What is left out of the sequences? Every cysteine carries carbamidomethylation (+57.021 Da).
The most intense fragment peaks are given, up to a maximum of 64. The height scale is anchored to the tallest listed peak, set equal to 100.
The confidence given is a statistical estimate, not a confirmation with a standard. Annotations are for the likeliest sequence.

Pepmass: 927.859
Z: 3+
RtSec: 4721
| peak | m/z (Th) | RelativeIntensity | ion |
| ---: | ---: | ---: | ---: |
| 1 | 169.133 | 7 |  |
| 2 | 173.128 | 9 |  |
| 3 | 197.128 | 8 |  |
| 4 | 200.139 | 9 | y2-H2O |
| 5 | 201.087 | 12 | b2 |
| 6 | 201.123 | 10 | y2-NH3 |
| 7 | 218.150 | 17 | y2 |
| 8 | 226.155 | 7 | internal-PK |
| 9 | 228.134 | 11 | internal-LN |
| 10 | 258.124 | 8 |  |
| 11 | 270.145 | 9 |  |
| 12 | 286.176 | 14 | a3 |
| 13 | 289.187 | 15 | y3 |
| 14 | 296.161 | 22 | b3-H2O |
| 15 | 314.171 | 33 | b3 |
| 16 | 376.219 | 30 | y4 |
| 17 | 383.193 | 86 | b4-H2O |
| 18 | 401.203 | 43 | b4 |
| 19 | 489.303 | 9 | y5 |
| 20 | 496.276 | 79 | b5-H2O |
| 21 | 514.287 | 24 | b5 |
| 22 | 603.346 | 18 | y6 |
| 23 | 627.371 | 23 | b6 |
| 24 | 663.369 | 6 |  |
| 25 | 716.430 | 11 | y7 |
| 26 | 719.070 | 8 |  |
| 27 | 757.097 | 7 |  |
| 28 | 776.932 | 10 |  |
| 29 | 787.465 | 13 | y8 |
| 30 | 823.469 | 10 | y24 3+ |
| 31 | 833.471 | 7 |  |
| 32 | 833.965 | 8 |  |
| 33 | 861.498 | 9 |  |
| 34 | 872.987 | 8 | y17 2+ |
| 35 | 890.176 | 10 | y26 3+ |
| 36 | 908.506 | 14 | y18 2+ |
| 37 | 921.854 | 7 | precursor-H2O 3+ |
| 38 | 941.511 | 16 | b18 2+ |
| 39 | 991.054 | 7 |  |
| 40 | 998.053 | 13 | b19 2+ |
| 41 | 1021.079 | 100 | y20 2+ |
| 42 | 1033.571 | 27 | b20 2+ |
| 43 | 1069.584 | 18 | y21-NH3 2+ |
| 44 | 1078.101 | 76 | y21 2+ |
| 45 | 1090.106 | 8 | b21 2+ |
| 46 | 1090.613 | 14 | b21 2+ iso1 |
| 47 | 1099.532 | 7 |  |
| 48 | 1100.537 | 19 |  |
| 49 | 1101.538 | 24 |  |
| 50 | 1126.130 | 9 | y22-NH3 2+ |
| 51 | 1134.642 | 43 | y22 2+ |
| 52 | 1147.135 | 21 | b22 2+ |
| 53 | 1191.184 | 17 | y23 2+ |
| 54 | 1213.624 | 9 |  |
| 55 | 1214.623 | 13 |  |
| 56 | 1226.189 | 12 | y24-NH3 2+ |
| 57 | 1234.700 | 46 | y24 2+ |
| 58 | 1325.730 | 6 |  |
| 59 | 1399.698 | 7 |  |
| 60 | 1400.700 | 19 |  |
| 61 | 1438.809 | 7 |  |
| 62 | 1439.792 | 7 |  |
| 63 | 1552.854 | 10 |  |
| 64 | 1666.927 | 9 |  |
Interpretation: [Acetyl]-ASISLLNPKAEFARAAQALAINISAAK (prob. 0.99)
Modifications: acetylation on the N-terminus | Molecular formula: C124H209N35O37 | Theoretical neutral mass: 2780.5549 Da | Organism: Drosophila melanogaster | Measured neutral mass: 2780.555 Da | Order not shown by the fragments: P8-K9, E11-A18, A26-K27

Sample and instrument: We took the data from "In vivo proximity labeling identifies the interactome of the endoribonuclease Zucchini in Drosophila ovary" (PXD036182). Derived from Drosophila melanogaster. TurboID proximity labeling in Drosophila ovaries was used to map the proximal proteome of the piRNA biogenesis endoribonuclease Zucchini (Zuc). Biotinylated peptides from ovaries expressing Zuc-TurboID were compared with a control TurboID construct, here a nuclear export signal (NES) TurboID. The sample: material: ovary; genotype: transgenic Zucchini-TurboID; treatment: bait: Zucchini-TurboID; extract: streptavidin-enriched biotinylated peptides. The proteins were cleaved with trypsin. Spectra from Orbitrap Eclipse, fragmentation method HCD.